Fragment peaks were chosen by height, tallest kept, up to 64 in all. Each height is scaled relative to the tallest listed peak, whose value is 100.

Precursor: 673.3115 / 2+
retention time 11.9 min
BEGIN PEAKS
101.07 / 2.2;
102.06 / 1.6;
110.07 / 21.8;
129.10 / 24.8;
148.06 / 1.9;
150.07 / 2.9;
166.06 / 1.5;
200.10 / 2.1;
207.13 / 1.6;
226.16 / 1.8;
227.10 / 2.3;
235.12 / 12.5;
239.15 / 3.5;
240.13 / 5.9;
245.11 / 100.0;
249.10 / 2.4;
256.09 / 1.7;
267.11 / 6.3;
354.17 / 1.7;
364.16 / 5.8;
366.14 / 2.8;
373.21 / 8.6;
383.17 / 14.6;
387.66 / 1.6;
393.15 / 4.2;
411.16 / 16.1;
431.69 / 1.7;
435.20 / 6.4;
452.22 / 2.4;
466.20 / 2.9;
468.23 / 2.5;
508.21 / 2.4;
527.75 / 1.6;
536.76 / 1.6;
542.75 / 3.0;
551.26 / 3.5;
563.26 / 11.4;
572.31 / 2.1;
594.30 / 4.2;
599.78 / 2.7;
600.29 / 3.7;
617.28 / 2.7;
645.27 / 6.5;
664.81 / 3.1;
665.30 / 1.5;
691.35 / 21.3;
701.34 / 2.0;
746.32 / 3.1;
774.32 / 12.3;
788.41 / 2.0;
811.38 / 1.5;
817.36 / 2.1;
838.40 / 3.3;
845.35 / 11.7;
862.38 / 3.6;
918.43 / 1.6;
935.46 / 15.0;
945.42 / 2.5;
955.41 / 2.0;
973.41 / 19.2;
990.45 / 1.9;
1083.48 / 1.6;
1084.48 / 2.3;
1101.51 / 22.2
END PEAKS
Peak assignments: 148.06 (y1+ +E); 245.11 (y2+ +P); 373.21 (y3+ +K); 572.31 (y5+ +AQ); 701.34 (y6+ +E); 838.40 (y7+ +H); 935.46 (y8+ +P); 468.23 (y8++); 536.76 (y9++ +H); 411.16 (b4+); 508.21 (b5+ +P); 645.27 (b6+ +H); 774.32 (b7+ +E); 387.66 (b7++); 845.35 (b8+ +A); 973.41 (b9+ +Q); 1101.51 (b10+ +K); 551.26 (b10++); 599.78 (b11++ +P); 227.10 (y2-H2O+); 918.43 (y8-NH3+); 527.75 (y9-H2O++); 256.09 (b3-H2O+); 393.15 (b4-H2O+); 955.41 (b9-H2O+); 1084.48 (b10-NH3+); 542.75 (b10-NH3++); 383.17 (a4+); 617.28 (a6+); 746.32 (a7+); 817.36 (a8+); 945.42 (a9+); 200.10 (int AQ); 207.13 (int HP-CO); 226.16 (int KP); 235.12 (int HP); 249.10 (int EH-H2O); 267.11 (int EH); 364.16 (int EHP); 435.20 (int PHEA); 466.20 (int HEAQ); 563.26 (int PHEAQ); 691.35 (int PHEAQK); 101.07 (imm Q); 102.06 (imm E); 110.07 (imm H); 600.29 (b11++ isotope)
Best hit: GSEHPHEAQKPE
Certainty: 0.99
Next best: -
Modified residues: none
Formula: C56H84N18O21
Calculated mass: 1344.6058 Da
Bond coverage: 9 of 11
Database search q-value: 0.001
Source protein: Large ribosomal subunit protein uL13 (rplM, A0AAP3YJ19)
Protein positions: 128-139
Observed mass: 1344.608 Da
Order not fixed by the main ion series: G1-E3

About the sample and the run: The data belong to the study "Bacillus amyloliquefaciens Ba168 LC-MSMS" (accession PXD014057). The biological material was derived from Bacillus amyloliquefaciens. Experimental condition: strain: Ba168 (CGMCC 6462); material: culture supernatant proteins; medium: inorganic nitrogen medium (glucose, ammonium sulfate); time: 72 h; extract: ammonium sulfate precipitate, tryptic digest. Enzymatic digestion was performed using trypsin. Instrument of acquisition: Q Exactive.